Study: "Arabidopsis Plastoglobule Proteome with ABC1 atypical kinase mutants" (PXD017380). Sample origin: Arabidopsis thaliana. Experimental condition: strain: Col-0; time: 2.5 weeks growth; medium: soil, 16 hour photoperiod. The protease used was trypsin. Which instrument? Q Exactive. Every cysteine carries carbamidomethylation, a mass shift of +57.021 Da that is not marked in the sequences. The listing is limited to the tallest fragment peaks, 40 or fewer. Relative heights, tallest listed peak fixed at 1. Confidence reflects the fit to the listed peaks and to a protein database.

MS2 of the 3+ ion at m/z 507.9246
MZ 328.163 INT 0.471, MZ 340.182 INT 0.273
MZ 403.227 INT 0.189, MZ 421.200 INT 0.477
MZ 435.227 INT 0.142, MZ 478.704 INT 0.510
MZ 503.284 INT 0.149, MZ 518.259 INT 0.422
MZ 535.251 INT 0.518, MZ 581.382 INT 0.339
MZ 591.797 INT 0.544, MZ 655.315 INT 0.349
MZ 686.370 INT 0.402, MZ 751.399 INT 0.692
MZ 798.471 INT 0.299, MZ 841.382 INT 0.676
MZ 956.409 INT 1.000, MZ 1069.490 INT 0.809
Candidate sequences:
1. PEILLDGEHDIDR [0.99]
PTMs: none
Error: +3.2 ppm
Cleavages seen: 7 of 12
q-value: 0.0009
Fragment matches: 328.163 is y5^2, 340.182 is b3, 403.227 is y3, 421.200 is y7^2, 478.704 is y8^2, 518.259 is y4, 535.251 is y9^2, 591.797 is y10^2, 655.315 is y5, 841.382 is y7, 956.409 is y8, 1069.490 is y9